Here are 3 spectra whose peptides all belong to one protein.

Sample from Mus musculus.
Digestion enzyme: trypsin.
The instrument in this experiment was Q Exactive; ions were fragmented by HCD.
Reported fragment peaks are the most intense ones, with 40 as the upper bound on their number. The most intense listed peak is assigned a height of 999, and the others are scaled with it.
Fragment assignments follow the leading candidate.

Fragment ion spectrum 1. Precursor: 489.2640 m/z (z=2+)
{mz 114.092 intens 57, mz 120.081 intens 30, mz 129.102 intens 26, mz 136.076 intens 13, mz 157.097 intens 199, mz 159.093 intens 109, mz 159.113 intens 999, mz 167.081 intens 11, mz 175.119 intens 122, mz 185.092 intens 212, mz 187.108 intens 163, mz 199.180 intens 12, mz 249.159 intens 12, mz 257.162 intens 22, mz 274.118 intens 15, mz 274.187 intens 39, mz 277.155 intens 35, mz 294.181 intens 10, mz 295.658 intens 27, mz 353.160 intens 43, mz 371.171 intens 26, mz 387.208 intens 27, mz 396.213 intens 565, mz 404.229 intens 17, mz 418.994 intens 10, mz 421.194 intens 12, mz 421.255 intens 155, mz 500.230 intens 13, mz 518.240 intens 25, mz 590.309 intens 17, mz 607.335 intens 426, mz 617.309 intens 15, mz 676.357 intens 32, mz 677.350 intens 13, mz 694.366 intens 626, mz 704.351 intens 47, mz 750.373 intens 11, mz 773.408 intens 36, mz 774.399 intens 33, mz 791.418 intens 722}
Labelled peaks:
175.119 y(1) +R
274.187 y(2) +V
421.255 y(3) +F
607.335 y(4) +W
694.366 y(5) +S
791.418 y(6) +P
396.213 y(6) 2+
187.108 b(2) +SV
257.162 y(2)-NH3
404.229 y(3)-NH3
590.309 y(4)-NH3
295.658 y(4)-NH3 2+
676.357 y(5)-H2O
773.408 y(6)-H2O
774.399 y(6)-NH3
387.208 y(6)-H2O 2+
159.113 a(2)
157.097 internal PS-CO
167.081 internal PS-H2O
185.092 internal PS
274.118 internal SW
353.160 internal PSW-H2O
371.171 internal PSW
518.240 internal PSWF
617.309 internal PSWFV
120.081 immonium F
159.093 immonium W
Best match: SVPSWFVR
Est. probability: 0.99

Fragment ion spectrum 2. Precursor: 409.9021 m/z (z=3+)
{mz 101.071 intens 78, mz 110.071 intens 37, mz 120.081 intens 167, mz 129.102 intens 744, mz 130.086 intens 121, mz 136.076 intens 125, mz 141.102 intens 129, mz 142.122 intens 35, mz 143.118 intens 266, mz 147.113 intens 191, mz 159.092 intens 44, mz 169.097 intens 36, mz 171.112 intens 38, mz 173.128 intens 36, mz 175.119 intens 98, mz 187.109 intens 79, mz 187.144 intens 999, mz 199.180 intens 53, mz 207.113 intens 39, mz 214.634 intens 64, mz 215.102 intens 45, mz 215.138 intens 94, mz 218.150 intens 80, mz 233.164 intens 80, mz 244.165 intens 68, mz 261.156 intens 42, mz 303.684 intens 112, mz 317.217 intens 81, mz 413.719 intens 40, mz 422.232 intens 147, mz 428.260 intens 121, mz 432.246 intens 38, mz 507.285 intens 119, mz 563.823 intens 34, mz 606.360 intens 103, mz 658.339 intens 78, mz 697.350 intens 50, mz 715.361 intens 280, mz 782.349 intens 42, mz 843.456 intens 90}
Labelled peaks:
147.113 y(1) +K
218.150 y(2) +A
317.217 y(3) +V
432.246 y(4) +D
658.339 y(6) +PE
715.361 y(7) +G
843.456 y(8) +K
422.232 y(8) 2+
507.285 y(10) 2+ +GI
563.823 y(11) 2+ +L
215.138 b(2) +TL
129.102 y(1)-H2O
130.086 y(1)-NH3
697.350 y(7)-H2O
413.719 y(8)-NH3 2+
187.144 a(2)
244.165 a(3)
143.118 internal LG-CO
171.112 internal LG
187.109 internal DV-CO
215.102 internal DV
Best match: TLGIKGPEDVAK
Est. probability: 0.99

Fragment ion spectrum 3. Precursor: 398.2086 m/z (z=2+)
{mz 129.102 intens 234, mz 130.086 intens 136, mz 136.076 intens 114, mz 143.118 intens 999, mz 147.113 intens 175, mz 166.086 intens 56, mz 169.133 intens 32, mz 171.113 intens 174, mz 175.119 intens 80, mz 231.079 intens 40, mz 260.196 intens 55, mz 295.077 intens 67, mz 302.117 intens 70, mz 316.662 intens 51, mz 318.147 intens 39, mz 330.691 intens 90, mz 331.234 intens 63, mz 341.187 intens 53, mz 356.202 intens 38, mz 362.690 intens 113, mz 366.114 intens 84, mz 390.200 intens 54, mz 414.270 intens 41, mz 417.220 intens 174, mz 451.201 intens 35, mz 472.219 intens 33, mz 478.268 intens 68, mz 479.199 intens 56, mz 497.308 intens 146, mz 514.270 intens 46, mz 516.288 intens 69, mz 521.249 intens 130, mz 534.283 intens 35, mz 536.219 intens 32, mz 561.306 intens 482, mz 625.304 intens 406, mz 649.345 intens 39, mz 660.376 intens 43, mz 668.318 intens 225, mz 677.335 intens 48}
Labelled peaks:
147.113 y(1) +K
260.196 y(2) +I
331.234 y(3) +A
478.268 y(4) +M[Oxidation]
625.304 y(5) +M[Oxidation]
362.690 y(6) 2+ +V
171.113 b(2) +AV
318.147 b(3) +M[Oxidation]
536.219 b(5) +M[Oxidation]A
129.102 y(1)-H2O
130.086 y(1)-NH3
414.270 y(4)-CH4SO
561.306 y(5)-CH4SO
660.376 y(6)-CH4SO
330.691 y(6)-CH4SO 2+
472.219 b(5)-CH4SO
143.118 a(2)
295.077 internal M[Oxidation]M[Oxidation]
366.114 internal M[Oxidation]M[Oxidation]A
479.199 internal M[Oxidation]M[Oxidation]AI
Best match: AVM[Oxidation]M[Oxidation]AIK
Est. probability: 0.99

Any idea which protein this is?
Isoleucine--tRNA ligase, cytoplasmic (Iars1, Q8BU30).

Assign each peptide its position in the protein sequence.
TLGIKGPEDVAK (99-110), SVPSWFVR (411-418), AVMMAIK (911-917).

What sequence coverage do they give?
Sequence coverage is 2% (27 of 1262 residues).